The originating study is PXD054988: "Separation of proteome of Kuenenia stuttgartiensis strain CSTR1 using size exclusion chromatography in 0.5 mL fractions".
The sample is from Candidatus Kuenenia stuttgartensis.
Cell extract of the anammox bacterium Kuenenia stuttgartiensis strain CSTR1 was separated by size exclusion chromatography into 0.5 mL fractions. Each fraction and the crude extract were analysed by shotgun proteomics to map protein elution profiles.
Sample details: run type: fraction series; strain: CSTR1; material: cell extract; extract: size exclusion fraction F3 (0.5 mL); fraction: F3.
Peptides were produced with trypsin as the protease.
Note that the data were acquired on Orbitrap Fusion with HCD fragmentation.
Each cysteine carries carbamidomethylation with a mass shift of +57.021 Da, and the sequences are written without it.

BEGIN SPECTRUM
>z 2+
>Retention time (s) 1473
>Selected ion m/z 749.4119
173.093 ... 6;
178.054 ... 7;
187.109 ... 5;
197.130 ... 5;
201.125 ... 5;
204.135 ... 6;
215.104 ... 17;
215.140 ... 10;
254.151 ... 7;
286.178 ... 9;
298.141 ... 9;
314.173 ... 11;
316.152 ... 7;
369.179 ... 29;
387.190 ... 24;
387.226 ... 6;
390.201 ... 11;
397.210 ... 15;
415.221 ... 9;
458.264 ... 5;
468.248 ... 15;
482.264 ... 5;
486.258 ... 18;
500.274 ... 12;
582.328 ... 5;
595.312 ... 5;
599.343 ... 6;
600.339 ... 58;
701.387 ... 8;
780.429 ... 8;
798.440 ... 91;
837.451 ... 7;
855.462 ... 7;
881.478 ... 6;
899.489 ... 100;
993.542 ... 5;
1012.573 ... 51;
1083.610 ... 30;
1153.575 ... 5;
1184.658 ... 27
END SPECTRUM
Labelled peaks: 204.135 is y2 +GK, 390.201 is y4 +GE, 600.339 is y6 +PL, 701.387 is y7 +T, 798.440 is y8 +P, 899.489 is y9 +T, 1012.573 is y10 +I, 1083.610 is y11 +A, 1184.658 is y12 +T, 215.104 is b2 +VD, 314.173 is b3 +V, 415.221 is b4 +T, 486.258 is b5 +A, 599.343 is b6 +I, 316.152 is y3-NH3, 582.328 is y6-H2O, 780.429 is y8-H2O, 881.478 is y9-H2O, 397.210 is b4-H2O, 468.248 is b5-H2O, 187.109 is a2, 286.178 is a3, 387.226 is a4, 458.264 is a5, 173.093 is internal-TA, 197.130 is internal-IT-H2O, 201.125 is internal-VT, 215.140 is internal-IT, 387.190 is internal-DVTA, 595.312 is internal-PTPLGE
Sequences that fit:
  VDVTAITPTPLGEGK: 99%
PTMs: none
Calculated monoisotopic mass: 1496.8086 Da
Precursor error: +0.4 ppm
Bonds covered: 10 of 14
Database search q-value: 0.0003
Protein match: Formate--tetrahydrofolate ligase (ftsH, Q1PUK7)
Residues: 66-80
Specificity: one end was not made by the enzyme